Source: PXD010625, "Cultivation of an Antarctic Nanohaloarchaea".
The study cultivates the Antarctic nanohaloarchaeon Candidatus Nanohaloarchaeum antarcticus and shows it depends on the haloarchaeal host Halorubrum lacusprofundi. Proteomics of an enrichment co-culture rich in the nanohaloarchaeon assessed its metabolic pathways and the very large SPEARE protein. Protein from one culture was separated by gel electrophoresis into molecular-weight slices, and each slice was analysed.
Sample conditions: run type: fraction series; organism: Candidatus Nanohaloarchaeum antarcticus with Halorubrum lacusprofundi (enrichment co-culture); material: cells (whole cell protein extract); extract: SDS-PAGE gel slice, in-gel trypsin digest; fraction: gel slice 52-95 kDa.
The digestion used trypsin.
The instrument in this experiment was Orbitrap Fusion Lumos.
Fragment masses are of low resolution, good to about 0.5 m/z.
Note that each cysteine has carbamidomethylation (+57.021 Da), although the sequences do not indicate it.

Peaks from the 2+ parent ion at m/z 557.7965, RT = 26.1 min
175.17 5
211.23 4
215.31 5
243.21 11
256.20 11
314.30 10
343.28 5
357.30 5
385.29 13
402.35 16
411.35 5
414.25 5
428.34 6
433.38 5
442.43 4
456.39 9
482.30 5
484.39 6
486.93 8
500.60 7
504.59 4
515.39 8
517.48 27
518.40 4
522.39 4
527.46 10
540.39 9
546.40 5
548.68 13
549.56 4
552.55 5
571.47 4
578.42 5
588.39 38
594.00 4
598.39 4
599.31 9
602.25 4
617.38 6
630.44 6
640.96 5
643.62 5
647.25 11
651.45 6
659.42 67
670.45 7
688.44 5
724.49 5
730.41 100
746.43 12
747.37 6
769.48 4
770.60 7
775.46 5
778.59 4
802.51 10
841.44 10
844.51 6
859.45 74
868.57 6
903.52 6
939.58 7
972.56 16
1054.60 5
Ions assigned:
* 175.17 = y1+
* 256.20 = b3+
* 357.30 = a4+
* 385.29 = b4+
* 402.35 = y4+
* 428.34 = a5+
* 456.39 = b5+
* 486.93 = y10++
* 517.48 = y5+
* 518.40 = y5+ isotope
* 522.39 = y11++
* 527.46 = b6+
* 548.68 = p-H2O++
* 588.39 = y6+
* 598.39 = b7+
* 659.42 = y7+
* 730.41 = y8+
* 841.44 = y9-H2O+ or a10+
* 859.45 = y9+
* 972.56 = y10+
Likeliest peptide: AALEAAADGVAR
How sure: 0.99
Runners-up: n/a
Molecular formula: C46H79N15O17
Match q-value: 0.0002
Neutral mass: 1113.578 Da